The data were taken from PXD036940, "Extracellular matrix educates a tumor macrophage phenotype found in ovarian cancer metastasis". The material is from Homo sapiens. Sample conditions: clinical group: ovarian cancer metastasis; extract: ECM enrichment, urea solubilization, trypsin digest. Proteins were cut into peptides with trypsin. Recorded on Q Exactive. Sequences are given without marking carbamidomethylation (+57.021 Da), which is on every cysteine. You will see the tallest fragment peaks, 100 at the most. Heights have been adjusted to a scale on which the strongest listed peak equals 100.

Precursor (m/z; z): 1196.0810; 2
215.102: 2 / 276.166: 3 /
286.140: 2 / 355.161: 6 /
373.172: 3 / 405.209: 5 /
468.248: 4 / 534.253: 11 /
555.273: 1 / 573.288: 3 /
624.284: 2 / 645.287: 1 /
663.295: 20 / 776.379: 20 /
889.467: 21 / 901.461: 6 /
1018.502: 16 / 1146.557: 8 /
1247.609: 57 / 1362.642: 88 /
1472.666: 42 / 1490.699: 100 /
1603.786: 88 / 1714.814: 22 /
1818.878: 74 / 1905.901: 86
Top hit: DVASLSSQLQDTQELLQ[Deamidated]EETR
Chance of being right: 0.99
Mods: deamidation on Q17; Formula: C98H163N27O42; Calculated monoisotopic mass: 2390.1449 Da; Precursor error: +1.1 ppm; Share of listed intensity explained: 94%; Protein's organism: Homo sapiens; Observed mass: 2390.147 Da
Fragment ions:
- b2+, 215.102
- y2+, 276.166
- b3+, 286.140
- b4-H2O+, 355.161
- b4+, 373.172
- y3+, 405.209
- b5-H2O+, 468.248
- y4+, 534.253
- b6-H2O+, 555.273
- b6+, 573.288
- y5-H2O+, 645.287
- y5+, 663.295
- y6+, 776.379
- y7+, 889.467
- b9+, 901.461
- y8+, 1018.502
- y9+, 1146.557
- y10+, 1247.609
- y11+, 1362.642
- y12+, 1490.699
- y13+, 1603.786
- y14-NH3+, 1714.814
- y15+, 1818.878
- y16+, 1905.901